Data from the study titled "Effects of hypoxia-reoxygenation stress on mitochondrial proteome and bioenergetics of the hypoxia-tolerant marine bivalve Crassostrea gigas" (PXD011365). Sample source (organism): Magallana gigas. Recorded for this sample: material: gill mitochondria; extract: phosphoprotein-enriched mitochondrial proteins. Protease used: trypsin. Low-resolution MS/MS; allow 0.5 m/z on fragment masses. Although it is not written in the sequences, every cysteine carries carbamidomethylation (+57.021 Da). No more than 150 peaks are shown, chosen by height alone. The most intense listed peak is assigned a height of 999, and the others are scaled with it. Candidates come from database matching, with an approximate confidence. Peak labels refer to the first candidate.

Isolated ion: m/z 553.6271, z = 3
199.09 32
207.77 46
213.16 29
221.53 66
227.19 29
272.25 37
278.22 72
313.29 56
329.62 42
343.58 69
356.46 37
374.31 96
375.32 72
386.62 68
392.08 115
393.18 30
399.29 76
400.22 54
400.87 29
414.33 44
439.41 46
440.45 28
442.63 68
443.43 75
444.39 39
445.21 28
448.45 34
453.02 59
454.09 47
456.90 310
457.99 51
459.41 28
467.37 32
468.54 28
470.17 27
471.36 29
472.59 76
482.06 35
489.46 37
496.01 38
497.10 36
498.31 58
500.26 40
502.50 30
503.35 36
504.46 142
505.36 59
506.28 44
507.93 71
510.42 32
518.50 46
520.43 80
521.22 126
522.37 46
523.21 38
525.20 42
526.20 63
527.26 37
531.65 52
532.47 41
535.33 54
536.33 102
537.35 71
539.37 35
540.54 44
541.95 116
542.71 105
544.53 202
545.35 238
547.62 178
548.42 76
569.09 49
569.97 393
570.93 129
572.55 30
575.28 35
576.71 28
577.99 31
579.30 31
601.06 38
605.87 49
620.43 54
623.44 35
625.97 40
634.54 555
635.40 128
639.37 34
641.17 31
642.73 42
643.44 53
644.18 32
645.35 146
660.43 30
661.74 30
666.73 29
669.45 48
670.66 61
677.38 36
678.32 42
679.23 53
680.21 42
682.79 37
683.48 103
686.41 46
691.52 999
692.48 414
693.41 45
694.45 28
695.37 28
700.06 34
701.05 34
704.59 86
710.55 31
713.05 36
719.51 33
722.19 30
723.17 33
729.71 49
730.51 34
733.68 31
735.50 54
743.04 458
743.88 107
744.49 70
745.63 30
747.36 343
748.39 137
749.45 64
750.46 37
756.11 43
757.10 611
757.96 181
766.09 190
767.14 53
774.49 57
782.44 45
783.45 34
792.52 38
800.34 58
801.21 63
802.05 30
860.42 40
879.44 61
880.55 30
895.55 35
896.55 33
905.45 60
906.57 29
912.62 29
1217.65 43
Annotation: 278.22 = y2, 313.29 = b2, 392.08 = y3, 393.18 = y3 iso1, 456.90 = b7²⁺, 521.22 = y4, 522.37 = y4 iso1, 539.37 = b4, 547.62 = p-H2O³⁺, 569.97 = b9²⁺, 634.54 = b10²⁺, 686.41 = b5, 691.52 = b11²⁺, 743.04 = y12-H2O²⁺, 747.36 = y6, 748.39 = y6 iso1, 757.10 = b12²⁺, 860.42 = y7, 912.62 = b7, 1217.65 = y10
First choice: RREPFLLPEENMK (99%)
Chemical formula: C73H119N21O21S
Calculated monoisotopic mass: 1657.8610 Da
Precursor mass error: -0.9 ppm
Bonds covered: 10 of 12
Observed mass: 1657.859 Da